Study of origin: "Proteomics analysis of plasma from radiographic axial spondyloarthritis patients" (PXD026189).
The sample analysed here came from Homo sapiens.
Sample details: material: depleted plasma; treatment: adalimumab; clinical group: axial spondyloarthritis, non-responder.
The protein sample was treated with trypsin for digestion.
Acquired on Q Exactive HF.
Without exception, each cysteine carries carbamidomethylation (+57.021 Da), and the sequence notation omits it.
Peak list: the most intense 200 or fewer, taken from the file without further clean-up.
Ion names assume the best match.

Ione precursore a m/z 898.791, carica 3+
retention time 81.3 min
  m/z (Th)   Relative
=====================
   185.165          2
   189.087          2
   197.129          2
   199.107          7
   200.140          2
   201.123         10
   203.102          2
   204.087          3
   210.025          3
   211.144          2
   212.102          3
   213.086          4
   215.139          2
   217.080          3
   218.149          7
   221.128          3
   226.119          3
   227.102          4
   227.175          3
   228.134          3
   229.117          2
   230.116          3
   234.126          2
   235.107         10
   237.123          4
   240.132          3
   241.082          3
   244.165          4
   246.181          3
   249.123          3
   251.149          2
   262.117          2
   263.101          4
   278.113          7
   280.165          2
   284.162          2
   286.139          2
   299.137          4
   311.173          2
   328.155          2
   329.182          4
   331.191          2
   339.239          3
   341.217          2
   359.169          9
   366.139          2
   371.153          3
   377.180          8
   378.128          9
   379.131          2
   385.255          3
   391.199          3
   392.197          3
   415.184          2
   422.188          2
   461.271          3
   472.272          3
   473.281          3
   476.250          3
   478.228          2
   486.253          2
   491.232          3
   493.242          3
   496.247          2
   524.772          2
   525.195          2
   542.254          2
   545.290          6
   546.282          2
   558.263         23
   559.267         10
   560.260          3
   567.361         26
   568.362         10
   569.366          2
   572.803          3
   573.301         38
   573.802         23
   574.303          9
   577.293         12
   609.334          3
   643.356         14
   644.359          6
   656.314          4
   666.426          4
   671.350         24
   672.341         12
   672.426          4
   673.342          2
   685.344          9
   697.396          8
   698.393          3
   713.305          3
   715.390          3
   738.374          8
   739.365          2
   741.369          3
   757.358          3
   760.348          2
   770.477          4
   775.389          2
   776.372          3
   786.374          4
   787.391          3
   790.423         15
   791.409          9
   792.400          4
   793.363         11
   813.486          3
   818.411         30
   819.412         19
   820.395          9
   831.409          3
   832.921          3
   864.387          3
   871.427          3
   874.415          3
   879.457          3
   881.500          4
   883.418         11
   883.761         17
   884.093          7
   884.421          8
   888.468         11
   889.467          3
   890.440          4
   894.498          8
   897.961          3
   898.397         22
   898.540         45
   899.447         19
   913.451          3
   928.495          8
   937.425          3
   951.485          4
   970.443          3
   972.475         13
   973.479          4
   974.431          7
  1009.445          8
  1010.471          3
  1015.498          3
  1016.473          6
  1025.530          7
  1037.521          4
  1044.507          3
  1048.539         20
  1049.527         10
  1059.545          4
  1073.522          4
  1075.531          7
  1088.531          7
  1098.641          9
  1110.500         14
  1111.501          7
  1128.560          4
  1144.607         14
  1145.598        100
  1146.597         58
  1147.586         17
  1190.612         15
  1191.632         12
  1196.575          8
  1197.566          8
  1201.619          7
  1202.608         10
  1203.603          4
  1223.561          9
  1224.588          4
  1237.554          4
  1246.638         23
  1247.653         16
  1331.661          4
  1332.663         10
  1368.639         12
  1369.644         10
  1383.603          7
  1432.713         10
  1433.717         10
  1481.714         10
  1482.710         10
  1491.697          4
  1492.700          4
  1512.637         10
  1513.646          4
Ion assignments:
1145.598  y10+
1146.597  y10+ isotope
573.301  y10++
573.802  y10++ isotope
1246.638  y11+
1048.539  y9+
577.293  b5+
1432.713  y12+
1433.717  y12+ isotope
574.303  y10++ 2nd isotope
359.169  b3-H2O+
738.374  y6+
377.180  b3+
329.182  internal-TQV
1128.560  y10-NH3+
951.485  y8+
249.123  b2+
560.260  b5-NH3+
476.250  b4+
221.128  a2+
609.334  y5+
775.389  b7+
311.173  internal-PNV
496.247  y4+
524.772  y9++
286.139  internal-PTS
486.253  internal-PTSLS
Candidates:
  FTQVTPTSLSAQWTPPNVQ(+0.98)LTGYR picked at isotope +1 (90%)
PTMs: deamidation on Q19
Elemental formula: C122H185N31O38
Calculated monoisotopic mass: 2692.3497 Da
Cleavages seen: 13 of 23
Source protein: Fibronectin (FN1, P02751)
Location: 1821-1844
Precursor neutral mass: 2693.351 Da (M+1 peak)